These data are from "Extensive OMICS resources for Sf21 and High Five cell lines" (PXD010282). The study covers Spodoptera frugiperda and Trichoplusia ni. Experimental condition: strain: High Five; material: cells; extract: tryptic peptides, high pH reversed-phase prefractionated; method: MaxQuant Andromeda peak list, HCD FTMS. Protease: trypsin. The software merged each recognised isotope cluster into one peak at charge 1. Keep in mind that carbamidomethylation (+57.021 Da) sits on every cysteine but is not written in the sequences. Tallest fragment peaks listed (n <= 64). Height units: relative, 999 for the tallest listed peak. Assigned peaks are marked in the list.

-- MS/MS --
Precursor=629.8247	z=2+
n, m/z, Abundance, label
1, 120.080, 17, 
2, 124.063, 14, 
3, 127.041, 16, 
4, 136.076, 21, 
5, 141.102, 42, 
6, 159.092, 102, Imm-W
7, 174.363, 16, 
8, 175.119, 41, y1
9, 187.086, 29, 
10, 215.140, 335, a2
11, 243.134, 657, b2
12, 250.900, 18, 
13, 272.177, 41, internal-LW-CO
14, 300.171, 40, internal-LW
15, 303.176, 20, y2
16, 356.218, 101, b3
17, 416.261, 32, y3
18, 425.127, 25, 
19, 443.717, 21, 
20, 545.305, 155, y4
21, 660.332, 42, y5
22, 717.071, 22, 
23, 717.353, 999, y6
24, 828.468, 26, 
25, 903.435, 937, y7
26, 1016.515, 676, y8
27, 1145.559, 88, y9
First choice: LELWGDELQR (0.99)
Monoisotopic mass: 1257.6354 Da | Backbone bonds with an ion: 9 of 9 | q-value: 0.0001 | Precursor neutral mass: 1257.635 Da | Residues the ladder does not order: none